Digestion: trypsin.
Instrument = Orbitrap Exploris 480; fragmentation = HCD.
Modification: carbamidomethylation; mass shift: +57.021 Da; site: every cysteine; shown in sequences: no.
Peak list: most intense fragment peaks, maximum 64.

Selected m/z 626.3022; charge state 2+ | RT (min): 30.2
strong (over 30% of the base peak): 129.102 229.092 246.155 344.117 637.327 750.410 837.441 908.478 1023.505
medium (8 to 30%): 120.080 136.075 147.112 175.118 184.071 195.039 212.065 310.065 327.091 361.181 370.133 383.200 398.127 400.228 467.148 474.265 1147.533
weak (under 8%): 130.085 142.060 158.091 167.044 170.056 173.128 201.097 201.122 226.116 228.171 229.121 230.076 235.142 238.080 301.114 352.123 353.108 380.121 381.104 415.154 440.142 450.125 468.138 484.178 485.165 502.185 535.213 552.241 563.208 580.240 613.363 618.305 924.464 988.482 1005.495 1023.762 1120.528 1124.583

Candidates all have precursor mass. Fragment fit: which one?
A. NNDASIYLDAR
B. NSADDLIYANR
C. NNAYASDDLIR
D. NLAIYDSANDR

A, peptide NNDASIYLDAR. Tally of matched b and y ions: 13 for A, 1 for B, 3 for C and 1 for D.

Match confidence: 99%
Fragment ions:
m/z 175.118: y1
m/z 246.155: y2
m/z 361.181: y3
m/z 474.265: y4
m/z 637.327: y5
m/z 750.410: y6
m/z 837.441: y7
m/z 908.478: y8
m/z 1023.505: y9
m/z 229.092: b2
m/z 344.117: b3
m/z 415.154: b4
m/z 502.185: b5
m/z 158.091: y1-NH3
m/z 1005.495: y9-H2O
m/z 1120.528: y10-NH3
m/z 212.065: b2-NH3
m/z 327.091: b3-NH3
m/z 398.127: b4-NH3
m/z 484.178: b5-H2O
m/z 485.165: b5-NH3
m/z 201.097: a2
m/z 173.128: internal SI-CO
m/z 201.122: internal SI
m/z 230.076: internal ND
m/z 301.114: internal NDA
m/z 136.075: imm. Y